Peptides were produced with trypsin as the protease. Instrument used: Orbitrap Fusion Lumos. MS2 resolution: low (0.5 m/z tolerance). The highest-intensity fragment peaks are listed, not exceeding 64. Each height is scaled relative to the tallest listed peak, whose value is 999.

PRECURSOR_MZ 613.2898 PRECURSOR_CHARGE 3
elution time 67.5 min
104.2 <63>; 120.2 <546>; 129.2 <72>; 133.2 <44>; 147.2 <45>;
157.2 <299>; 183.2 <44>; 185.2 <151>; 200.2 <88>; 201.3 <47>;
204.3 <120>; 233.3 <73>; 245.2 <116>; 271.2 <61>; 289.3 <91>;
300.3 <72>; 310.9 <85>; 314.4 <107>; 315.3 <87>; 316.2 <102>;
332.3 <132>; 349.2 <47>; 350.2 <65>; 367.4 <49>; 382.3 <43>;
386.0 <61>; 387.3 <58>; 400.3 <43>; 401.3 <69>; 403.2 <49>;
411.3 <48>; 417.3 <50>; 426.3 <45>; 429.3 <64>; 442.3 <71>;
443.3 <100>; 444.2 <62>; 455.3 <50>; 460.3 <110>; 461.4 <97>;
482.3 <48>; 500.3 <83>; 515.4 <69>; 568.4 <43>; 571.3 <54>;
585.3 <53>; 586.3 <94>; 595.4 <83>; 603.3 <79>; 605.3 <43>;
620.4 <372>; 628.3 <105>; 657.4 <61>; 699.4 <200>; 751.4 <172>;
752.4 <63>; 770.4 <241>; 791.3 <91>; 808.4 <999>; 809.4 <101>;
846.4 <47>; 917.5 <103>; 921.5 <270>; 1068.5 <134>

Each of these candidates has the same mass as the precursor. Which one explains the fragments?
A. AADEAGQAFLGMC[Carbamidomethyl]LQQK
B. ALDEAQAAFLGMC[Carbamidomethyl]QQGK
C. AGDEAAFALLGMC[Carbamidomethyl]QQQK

B. Match counts for b and y ions: 5 for A, 20 for B and 7 for C.

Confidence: firm
Peak identities: 147.2 = y1, 204.3 = y2, 332.3 = y3, 460.3 = y4, 620.4 = y5, 310.9 = y5 2+, 751.4 = y6, 808.4 = y7, 921.5 = y8, 1068.5 = y9, 185.2 = b2, 300.3 = b3, 429.3 = b4, 500.3 = b5, 628.3 = b6, 699.4 = b7, 770.4 = b8, 917.5 = b9, 846.4 = b16 2+, 129.2 = y1-H2O, 442.3 = y4-H2O, 443.3 = y4-NH3, 603.3 = y5-NH3, 791.3 = y7-NH3, 411.3 = b4-H2O, 482.3 = b5-H2O, 157.2 = a2, 401.3 = a4, 104.2 = immonium M, 120.2 = immonium F, 752.4 = y6 isotope, 809.4 = y7 isotope